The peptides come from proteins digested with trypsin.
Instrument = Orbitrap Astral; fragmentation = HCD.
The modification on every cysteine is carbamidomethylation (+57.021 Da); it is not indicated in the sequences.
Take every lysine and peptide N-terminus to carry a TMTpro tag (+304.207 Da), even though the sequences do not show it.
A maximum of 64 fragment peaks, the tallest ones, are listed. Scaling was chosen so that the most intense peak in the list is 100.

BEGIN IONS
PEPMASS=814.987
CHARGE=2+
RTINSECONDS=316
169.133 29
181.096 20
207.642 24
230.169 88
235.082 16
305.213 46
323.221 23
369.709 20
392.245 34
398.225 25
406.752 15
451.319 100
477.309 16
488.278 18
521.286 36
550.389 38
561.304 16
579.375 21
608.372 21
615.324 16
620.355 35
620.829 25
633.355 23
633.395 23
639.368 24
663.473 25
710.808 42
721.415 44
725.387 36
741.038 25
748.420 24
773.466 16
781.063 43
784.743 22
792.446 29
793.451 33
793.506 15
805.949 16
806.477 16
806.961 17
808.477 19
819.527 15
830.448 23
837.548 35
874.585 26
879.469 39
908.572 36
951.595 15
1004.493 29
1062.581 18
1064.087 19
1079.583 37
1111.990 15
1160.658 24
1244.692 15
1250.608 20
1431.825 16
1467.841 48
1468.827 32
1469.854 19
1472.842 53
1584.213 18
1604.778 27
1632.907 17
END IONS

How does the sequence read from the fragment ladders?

The precursor is at m/z 814.987, its charge is 2+, and its neutral mass is 1627.959 Da.

We read the y series from the C-terminus, starting from water plus a proton (19.018):
y1 451.319: +432.301 = K(+304.21)
y2 550.389: +99.070 = V
y3 663.473: +113.084 = L/I
y5 837.548: +174.075 = tentatively S + S
y6 908.572: +71.024 = A
Step from the last y ion to MH+: 720.39 = an unread stretch

b ladder from the N-terminus, baseline proton = 1.007:
b1 392.245: +391.238 = S with the terminal +304.21
b2 521.286: +129.041 = E
b3 620.355: +99.069 = V
b4 721.415: +101.060 = T
b5 792.446: +71.031 = A
b6 879.469: +87.023 = S
b8 1079.583: +200.114 = maybe L/I + S, or T + V; order not shown
Delta (MH+ - H2O - last b): 531.37 = maybe K(+304.21) + V; order not shown

From b 879.469, y 663.473 and the neutral mass: 87.03 = S

Record: peptide SEVTASSLVK, matched; mass 1627.964 Da, calculated. Caveat: nothing in these steps tells L from I.

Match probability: 0.99
What each peak is: 451.319 (y1), 550.389 (y2), 663.473 (y3), 837.548 (y5), 908.572 (y6), 392.245 (b1), 521.286 (b2), 620.355 (b3), 721.415 (b4), 792.446 (b5), 879.469 (b6), 1079.583 (b8), 819.527 (y5-H2O), 1160.658 (b9-H2O), 806.477 (parent-NH3^2), 305.213 (whole tag)